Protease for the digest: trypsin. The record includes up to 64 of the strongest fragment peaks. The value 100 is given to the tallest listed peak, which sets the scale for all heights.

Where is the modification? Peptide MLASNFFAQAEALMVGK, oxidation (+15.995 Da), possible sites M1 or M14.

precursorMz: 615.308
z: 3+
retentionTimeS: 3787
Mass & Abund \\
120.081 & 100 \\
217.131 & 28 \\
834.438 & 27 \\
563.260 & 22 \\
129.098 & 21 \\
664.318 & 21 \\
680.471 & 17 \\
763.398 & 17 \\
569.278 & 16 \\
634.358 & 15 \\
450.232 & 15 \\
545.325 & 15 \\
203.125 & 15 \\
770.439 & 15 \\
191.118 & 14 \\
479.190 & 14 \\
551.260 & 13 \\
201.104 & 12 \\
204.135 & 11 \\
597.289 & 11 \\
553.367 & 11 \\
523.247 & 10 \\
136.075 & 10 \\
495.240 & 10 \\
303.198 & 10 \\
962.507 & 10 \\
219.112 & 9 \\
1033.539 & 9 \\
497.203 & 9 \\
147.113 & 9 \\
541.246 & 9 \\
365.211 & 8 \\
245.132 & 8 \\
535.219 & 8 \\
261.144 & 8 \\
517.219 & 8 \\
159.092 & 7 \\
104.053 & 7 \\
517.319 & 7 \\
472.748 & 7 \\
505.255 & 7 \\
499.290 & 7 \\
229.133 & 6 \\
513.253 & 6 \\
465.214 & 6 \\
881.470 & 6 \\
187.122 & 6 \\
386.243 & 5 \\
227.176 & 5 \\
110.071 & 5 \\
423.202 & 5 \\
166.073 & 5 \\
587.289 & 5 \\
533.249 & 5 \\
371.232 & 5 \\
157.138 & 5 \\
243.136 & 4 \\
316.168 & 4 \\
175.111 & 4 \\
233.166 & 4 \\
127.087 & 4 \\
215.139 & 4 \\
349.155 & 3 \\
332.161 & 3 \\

M14 fits b(6)+ at 664.318, y(7)+ at 763.398 and y(8)+ at 834.438; the alternative, M1, fails to. With the modification at M14, the peptide reads MLASNFFAQAEALM[Oxidation]VGK.

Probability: 99%
Peak labels: 147.11 y(1)+ +K, 204.14 y(2)+ +G, 303.20 y(3)+ +V, 450.23 y(4)+ +M[Oxidation], 634.36 y(6)+ +AL, 763.40 y(7)+ +E, 834.44 y(8)+ +A, 962.51 y(9)+ +Q, 1033.54 y(10)+ +A, 245.13 b(2)+ +ML, 316.17 b(3)+ +A, 664.32 b(6)+ +SNF, 386.24 y(4)-CH4SO+, 770.44 y(8)-CH4SO+, 472.75 y(9)-H2O++, 332.16 int. ALM[Oxidation], 104.05 imm M, 120.08 imm F